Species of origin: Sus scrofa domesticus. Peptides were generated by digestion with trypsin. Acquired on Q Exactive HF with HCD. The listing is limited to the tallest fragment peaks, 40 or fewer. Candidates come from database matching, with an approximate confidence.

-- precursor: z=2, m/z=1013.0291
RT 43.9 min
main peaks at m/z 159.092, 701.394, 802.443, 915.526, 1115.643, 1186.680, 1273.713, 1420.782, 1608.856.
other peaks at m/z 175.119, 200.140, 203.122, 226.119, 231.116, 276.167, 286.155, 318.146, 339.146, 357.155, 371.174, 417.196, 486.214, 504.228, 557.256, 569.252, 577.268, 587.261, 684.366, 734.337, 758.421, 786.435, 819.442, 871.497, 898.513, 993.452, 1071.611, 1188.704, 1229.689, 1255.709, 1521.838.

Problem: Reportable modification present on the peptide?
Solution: No modifications to list.

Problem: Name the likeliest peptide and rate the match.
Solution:
  MVWSTFSATVLTPGATVTR (confidence 0.99)

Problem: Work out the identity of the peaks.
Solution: y1 at 175.119, y2 at 276.167, y7 at 701.394, y8 at 802.443, y9 at 915.526, y11 at 1115.643, y12 at 1186.680, y13 at 1273.713, y14 at 1420.782, y15 at 1521.838, y16 at 1608.856, b2 at 231.116, b3 at 417.196, b4 at 504.228, y7-NH3 at 684.366, y13-H2O at 1255.709, b4-H2O at 486.214, b5-H2O at 587.261, b6-H2O at 734.337, b9-H2O at 993.452, a2 at 203.122, int(PGA) at 226.119, int(VW) at 286.155, imm W at 159.092

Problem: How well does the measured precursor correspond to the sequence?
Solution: Theoretical m/z 1013.0273; mass error +1.8 ppm.

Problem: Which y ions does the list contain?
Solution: y1, y2, y7, y8, y9, y11, y12, y13, y14, y15 and y16.